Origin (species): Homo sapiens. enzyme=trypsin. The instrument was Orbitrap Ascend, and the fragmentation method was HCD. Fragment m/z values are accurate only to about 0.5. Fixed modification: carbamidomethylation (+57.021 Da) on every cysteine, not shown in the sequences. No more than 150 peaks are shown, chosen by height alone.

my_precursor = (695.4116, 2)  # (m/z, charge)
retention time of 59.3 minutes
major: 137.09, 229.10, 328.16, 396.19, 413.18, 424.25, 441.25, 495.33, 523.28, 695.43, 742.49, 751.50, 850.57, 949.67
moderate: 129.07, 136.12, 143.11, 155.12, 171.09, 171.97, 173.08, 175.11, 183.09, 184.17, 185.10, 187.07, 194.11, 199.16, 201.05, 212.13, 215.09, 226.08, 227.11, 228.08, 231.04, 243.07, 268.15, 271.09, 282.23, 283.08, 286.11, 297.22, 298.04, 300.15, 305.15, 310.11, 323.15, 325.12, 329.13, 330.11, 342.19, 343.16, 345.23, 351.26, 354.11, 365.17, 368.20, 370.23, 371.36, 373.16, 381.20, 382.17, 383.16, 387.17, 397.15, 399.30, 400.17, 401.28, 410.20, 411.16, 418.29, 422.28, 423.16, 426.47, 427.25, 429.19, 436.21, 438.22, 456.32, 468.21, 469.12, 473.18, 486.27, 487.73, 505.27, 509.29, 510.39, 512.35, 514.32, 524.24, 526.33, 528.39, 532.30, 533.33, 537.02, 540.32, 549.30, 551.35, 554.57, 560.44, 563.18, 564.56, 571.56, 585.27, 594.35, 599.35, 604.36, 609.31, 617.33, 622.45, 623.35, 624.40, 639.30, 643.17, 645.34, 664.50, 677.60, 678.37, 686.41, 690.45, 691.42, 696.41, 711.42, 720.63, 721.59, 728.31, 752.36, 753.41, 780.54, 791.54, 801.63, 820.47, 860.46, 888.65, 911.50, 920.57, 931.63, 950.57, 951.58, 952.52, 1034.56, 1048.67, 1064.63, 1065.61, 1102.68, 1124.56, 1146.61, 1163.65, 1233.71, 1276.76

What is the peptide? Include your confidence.
LGGNVVVSLEGK(+8)PL
Assignment confidence: 99%

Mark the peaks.
  229.10 y2
  365.17 y3
  422.28 y4
  551.35 y5
  664.50 y6
  751.50 y7
  850.57 y8
  949.67 y9
  1048.67 y10
  1276.76 y13
  171.09 b2
  342.19 b4
  441.25 b5
  540.32 b6
  639.30 b7
  325.12 b4-NH3
  424.25 b5-NH3
  523.28 b6-NH3
  143.11 a2
  512.35 a6
  686.41 precursor-H2O++
  524.24 b6-NH3 M+1
  752.36 y7 M+1